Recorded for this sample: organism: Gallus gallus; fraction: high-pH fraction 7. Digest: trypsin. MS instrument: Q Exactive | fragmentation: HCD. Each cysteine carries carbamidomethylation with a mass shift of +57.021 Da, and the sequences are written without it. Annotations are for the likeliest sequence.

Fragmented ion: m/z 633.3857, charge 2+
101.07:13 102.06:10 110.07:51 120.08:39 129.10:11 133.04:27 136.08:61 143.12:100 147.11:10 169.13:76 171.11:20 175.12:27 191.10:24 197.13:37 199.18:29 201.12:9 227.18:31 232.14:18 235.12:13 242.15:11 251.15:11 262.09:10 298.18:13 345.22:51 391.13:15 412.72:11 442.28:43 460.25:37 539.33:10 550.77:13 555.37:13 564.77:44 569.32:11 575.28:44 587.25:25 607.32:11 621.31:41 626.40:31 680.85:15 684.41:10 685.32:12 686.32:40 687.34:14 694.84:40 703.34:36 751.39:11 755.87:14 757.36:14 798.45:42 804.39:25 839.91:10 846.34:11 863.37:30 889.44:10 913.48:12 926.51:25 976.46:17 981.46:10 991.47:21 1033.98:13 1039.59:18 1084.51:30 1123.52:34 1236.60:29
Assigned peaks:
101.07 immonium Q
102.06 immonium E
175.12 y1
199.18 a2
227.18 b2
345.22 y3
442.28 y4
684.41 y6
798.45 y7
926.51 y8
1039.59 y9
First choice: LLLQNELPAVR
Estimated probability: 90%
Modifications: none
Formula: C57H100N16O16
Monoisotopic mass: 1264.7503 Da
Matched intensity: 19%
Cleavages seen: 7 of 10
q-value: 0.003
Organism: Gallus gallus
Peptide ends: one end was not made by the enzyme
Order not shown by the fragments: E6-L7, A9-V10